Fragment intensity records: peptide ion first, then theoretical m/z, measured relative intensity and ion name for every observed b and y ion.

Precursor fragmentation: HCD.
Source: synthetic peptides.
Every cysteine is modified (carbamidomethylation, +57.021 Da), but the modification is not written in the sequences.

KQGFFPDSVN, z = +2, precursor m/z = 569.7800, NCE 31
133.061 100 y1
232.129 8 y2
454.219 5 b8++
461.251 11 b4
531.241 15 y5
608.319 54 b5
678.309 7 y6
820.399 16 b7
907.431 45 b8
1006.499 33 b9

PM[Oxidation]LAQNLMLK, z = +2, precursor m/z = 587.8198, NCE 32
147.113 68 y1
245.095 92 b2
260.197 56 y2
358.180 29 b3
391.237 20 y3
429.217 13 b4
504.321 5 y4
539.293 11 y9++
557.275 16 b5
618.364 17 y5
671.318 36 b6
746.423 25 y6
784.402 26 b7
817.460 61 y7
915.443 17 b8
930.544 100 y8
1077.579 55 y9

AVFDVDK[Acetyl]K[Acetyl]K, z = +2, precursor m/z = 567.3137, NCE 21
147.113 14 y1
171.113 37 b2
317.218 7 y2
318.181 20 b3
351.213 4 y5++
433.208 12 b4
482.261 100 y7++
531.795 3 y8++
532.277 17 b5
602.351 50 y4
701.419 23 y5
816.446 58 y6
963.515 74 y7
987.515 9 b8

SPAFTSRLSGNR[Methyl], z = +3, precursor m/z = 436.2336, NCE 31
185.092 8 b2
189.135 3 y1
256.129 4 b3
360.199 1 y3
402.228 4 y7++
430.735 1 b8++
447.231 3 y4
452.752 19 y8++
526.286 58 y9++
560.315 3 y5
561.804 100 y10++
610.331 10 y11++

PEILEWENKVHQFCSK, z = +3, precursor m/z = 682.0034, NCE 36
147.113 19 y1
227.103 100 b2
234.145 12 y2
340.187 38 b3
394.175 21 y3
403.684 5 y6++
541.244 24 y4
574.287 3 y9++
582.313 4 b5
669.302 19 y5
731.848 9 y11++
796.370 11 y12++
806.361 40 y6
852.912 10 y13++
905.430 15 y7
909.454 5 y14++
1147.568 8 y9
1276.610 4 y10

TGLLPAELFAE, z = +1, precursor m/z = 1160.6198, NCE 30
159.076 4 b2
219.098 5 y2
272.160 94 b3
366.166 10 y3
385.245 33 b4
479.250 5 y4
553.334 17 b6
682.377 61 b7
776.383 100 y7
795.461 28 b8
889.467 9 y8
942.529 11 b9
1013.567 6 b10

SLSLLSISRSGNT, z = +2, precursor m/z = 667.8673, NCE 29
120.066 2 y1
201.123 46 b2
234.108 3 y2
288.155 36 b3
378.162 3 y4
401.239 23 b4
467.751 2 y9++
514.324 8 b5
534.263 12 y5
601.356 3 b6
621.295 42 y6
734.379 26 y7
821.411 100 y8
934.495 43 y9
957.573 6 b9
1044.605 2 b10
1047.579 8 y10
1101.626 3 b11
1134.611 17 y11

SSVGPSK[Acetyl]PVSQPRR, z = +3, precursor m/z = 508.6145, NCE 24
175.071 6 b2
274.140 2 b3
331.161 5 b4
420.246 4 y7++
505.299 1 y8++
548.815 3 y9++
597.341 44 y10++
625.852 100 y11++
675.386 21 y12++
718.902 1 y13++

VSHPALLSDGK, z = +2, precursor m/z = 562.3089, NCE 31
147.113 3 y1
187.108 3 b2
204.134 23 y2
319.161 3 y3
324.167 33 b3
400.729 8 y8++
406.193 11 y4
469.259 35 y9++
492.257 3 b5
512.775 10 y10++
519.277 8 y5
605.341 4 b6
632.361 7 y6
703.398 8 y7
718.425 3 b7
800.451 100 y8
920.484 6 b9
937.510 3 y9
1024.542 1 y10